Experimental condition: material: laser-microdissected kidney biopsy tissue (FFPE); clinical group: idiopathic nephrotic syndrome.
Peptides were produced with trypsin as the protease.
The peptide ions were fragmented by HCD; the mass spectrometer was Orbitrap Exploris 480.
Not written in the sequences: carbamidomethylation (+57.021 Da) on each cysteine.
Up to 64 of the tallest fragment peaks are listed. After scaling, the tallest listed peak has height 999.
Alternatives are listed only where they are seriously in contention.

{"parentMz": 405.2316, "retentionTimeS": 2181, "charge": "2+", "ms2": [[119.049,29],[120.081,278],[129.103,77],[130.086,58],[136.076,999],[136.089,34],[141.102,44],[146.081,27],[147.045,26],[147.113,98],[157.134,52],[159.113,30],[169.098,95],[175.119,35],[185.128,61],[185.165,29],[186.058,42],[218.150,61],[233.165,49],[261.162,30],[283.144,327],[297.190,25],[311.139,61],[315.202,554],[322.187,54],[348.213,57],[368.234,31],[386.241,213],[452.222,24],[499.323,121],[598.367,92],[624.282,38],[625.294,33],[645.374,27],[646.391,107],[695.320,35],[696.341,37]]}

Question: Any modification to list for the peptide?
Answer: No modifications to list.

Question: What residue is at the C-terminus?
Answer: Lysine, K.

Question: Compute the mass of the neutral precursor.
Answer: Evaluating 2 × (m/z − 1.00728) gives 808.449 Da.

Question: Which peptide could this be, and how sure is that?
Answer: YFIAPAK
Confidence: 99%

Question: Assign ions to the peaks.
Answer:
  120.081 F immonium
  129.103 y1-H2O
  130.086 y1-NH3
  136.076 Y immonium
  141.102 internal AP-CO
  147.113 y1
  157.134 internal IA-CO
  169.098 internal AP
  185.128 internal IA
  218.150 y2
  233.165 internal FI-CO
  261.162 internal FI
  283.144 a2
  297.190 y3-H2O
  311.139 b2
  315.202 y3
  386.241 y4
  499.323 y5
  646.391 y6